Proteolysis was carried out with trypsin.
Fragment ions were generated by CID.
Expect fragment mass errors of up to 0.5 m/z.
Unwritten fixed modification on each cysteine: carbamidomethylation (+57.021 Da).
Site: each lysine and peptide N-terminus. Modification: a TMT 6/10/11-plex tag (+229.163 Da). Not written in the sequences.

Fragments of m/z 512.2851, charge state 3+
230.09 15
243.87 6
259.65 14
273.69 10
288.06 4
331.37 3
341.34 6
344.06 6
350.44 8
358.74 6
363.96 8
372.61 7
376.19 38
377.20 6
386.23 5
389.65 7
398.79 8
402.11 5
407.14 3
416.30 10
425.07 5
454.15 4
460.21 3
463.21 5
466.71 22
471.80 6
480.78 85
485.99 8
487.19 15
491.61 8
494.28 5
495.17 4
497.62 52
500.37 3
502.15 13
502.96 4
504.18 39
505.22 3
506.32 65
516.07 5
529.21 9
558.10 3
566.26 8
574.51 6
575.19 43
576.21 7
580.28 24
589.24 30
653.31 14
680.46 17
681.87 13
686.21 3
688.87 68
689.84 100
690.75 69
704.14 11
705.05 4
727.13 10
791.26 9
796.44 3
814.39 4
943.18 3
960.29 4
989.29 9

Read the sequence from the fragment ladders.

Neutral precursor mass: 1533.833 Da, from m/z 512.2851 at charge 3+.

y ions in order from the C-terminus, measured from water plus a proton (19.018):
y1 376.19: +357.17 = K(+229.16)
y2 504.18: +127.99 = Q
y3 575.19: +71.01 = A
y4 704.14: +128.95 = E
y5 791.26: +87.12 = S
y7 989.29: +198.03 = possibly P + T, or V + V
MH+ - last y ion: 545.55 = possibly C(+57.02) + R, after taking off the terminal +229.16

b series | from N-terminus | start H+ (1.007):
b1 386.23: +385.22 = R with the terminal +229.16
b(n) 960.29: +574.06 = an open gap
Final b -> MH+ less water: 556.54 = an open gap

Across the two ladders, b 386.23 to the complement of y 989.29: 160.33 = C(+57.02)

These steps get as far as RC<gap 198.03>SEAQK, leaving the gaps open.

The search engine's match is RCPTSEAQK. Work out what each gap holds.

Gap 198.03 -> PT (198.100)
Its calculated mass is 1533.834 Da, and the precursor gives 1533.833.

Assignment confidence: 99%
Peak identities:
376.19,y1+
504.18,y2+
575.19,y3+
704.14,y4+
791.26,y5+
989.29,y7+
386.23,b1+
273.69,b2++
372.61,b4++
416.30,b5++
960.29,b6+
480.78,b6++
516.07,b7++
580.28,b8++
487.19,y2-NH3+
529.21,b2-NH3+
363.96,b4-H2O++ or b4-NH3++
506.32,p-H2O+++
377.20,y1+ M+1
505.22,y2+ M+1
576.21,y3+ M+1
705.05,y4+ M+1